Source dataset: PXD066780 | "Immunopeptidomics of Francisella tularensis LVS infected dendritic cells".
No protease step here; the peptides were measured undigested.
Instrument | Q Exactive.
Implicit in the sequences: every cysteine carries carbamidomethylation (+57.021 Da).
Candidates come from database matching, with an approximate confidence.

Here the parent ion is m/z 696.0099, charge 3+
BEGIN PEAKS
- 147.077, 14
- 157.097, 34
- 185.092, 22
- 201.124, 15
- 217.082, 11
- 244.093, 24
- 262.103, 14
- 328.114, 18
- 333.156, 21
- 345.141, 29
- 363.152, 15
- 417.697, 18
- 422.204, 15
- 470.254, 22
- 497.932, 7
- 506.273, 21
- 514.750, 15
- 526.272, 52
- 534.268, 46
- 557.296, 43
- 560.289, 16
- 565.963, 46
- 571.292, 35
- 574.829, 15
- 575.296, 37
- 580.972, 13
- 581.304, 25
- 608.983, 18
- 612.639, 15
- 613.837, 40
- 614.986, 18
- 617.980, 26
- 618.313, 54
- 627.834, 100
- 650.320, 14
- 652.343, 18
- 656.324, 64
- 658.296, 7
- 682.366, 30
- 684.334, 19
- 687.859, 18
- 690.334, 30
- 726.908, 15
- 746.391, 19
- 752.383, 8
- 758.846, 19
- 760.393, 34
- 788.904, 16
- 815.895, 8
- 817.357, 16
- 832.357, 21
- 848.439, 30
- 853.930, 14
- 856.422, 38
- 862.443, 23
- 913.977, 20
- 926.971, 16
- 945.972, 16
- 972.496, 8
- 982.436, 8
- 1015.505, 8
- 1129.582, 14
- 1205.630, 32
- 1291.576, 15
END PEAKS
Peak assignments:
* 363.152 = y3
* 832.357 = y7
* 417.697 = b6(2+)
* 514.750 = b8(2+)
* 571.292 = b9(2+)
* 627.834 = b10(2+)
* 760.393 = b12(2+)
* 788.904 = b13(2+)
* 862.443 = b14(2+)
* 345.141 = y3-18
* 618.313 = y11-17(2+)
* 817.357 = b6-17
* 853.930 = b14-17(2+)
* 217.082 = a2
* 690.334 = precursor-17(3+)
* 333.156 = internal-QGF
Putative peptide: EDRRYNPPIIHQGFQDT (prob. 0.90)
Formula: C91H136N28O29 | Share of listed intensity explained: 30% | Protein match: C-C motif chemokine 6 (Ccl6, P27784) | Protein positions: 30-46 | Species: Mus musculus | Precursor neutral mass: 2085.008 Da | Stretches of unproven order: E1-N6, H11-Q12, Q15-T17